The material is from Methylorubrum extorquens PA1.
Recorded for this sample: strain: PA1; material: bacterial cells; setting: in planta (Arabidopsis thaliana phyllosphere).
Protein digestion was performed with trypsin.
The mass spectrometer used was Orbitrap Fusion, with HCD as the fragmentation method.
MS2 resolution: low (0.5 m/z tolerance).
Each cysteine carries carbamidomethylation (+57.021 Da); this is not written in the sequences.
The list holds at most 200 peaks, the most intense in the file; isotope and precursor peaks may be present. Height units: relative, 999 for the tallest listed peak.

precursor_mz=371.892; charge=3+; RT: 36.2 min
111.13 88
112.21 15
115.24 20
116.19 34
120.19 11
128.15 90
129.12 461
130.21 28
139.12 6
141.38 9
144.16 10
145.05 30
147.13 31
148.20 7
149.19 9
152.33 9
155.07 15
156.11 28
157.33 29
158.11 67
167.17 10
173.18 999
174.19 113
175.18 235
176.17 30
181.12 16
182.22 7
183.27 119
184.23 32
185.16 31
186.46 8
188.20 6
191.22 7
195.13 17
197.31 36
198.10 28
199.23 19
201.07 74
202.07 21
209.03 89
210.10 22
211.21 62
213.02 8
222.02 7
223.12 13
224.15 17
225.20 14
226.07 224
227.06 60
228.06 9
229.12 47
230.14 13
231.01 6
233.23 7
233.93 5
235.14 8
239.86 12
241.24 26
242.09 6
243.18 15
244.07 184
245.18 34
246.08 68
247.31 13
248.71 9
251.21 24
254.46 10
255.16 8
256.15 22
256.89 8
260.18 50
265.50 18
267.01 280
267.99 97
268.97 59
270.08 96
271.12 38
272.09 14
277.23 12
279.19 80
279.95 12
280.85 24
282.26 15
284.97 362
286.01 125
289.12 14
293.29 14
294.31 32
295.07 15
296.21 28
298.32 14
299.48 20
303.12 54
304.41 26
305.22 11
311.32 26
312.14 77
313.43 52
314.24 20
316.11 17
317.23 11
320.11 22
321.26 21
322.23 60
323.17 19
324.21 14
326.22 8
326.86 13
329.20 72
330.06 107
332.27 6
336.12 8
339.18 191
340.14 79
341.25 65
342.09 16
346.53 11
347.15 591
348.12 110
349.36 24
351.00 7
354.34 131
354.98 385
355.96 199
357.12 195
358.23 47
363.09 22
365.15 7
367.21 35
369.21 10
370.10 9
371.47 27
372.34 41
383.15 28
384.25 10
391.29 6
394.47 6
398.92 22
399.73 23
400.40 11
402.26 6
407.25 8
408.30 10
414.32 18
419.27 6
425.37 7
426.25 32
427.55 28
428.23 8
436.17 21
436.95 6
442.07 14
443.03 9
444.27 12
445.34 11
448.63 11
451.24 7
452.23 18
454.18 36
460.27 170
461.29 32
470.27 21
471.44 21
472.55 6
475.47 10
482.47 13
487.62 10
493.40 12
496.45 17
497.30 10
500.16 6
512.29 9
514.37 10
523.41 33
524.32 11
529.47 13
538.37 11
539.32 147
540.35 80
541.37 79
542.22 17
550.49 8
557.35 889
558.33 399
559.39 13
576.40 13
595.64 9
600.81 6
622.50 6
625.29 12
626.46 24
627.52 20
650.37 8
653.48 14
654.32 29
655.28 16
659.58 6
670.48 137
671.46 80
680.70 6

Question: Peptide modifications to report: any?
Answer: No, nothing to report.

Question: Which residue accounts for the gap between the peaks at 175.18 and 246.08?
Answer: Here the gap is 70.90, a match for alanine (A) with its residue mass of 71.04.

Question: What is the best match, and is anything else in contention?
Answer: SIDKLPITAR
Conf.: 99%

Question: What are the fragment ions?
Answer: 173.18 -> a2, 175.18 -> y1, 201.07 -> b2, 246.08 -> y2, 267.01 -> y7+++, 347.15 -> y3, 460.27 -> y4, 461.29 -> y4 isotope, 539.32 -> b5-H2O or y5-H2O, 557.35 -> y5 or b5, 654.32 -> b6, 655.28 -> b6 isotope, 670.48 -> y6

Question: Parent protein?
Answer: Transcription elongation factor GreA (greA, A0A1S1P4F8), residues 2 to 11.

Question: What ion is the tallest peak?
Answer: The signal at m/z 173.18 is annotated a2: the first 2 residues (SI), charge 1+, minus CO.